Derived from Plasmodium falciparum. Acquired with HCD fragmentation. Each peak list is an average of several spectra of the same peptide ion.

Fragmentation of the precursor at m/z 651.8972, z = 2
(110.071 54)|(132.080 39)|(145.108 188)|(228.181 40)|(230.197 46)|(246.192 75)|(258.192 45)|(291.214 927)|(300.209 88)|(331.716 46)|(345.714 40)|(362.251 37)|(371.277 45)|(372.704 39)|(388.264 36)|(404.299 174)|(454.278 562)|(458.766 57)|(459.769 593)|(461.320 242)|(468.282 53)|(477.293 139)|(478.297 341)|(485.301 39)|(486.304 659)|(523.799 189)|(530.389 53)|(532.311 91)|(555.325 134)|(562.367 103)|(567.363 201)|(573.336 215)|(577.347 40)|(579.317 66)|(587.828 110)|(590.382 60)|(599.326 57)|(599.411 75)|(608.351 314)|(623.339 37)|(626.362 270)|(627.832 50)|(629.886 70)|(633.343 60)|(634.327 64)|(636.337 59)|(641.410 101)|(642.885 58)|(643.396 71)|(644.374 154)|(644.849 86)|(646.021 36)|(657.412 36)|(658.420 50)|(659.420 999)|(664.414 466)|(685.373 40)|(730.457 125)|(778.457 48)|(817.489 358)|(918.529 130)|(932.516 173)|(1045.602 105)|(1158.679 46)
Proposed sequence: [+144.1021]-ILDSAPTGIK[+144.1021] 99%
Share of listed intensity explained: 52%
Marked peaks: 291.214 [y1+], 404.299 [y2+], 461.320 [y3+], 562.367 [y4+], 659.420 [y5+], 730.457 [y6+], 817.489 [y7+], 932.516 [y8+], 1045.602 [y9+], 258.192 [b1+], 371.277 [b2+], 486.304 [b3+], 573.336 [b4+], 644.374 [b5+], 641.410 [y5-H2O+], 555.325 [b4-H2O+], 626.362 [b5-H2O+], 230.197 [a1+], 642.885 [parent-H2O++], 145.108 [cleaved tag], 643.396 [parent-H2O++ iso1]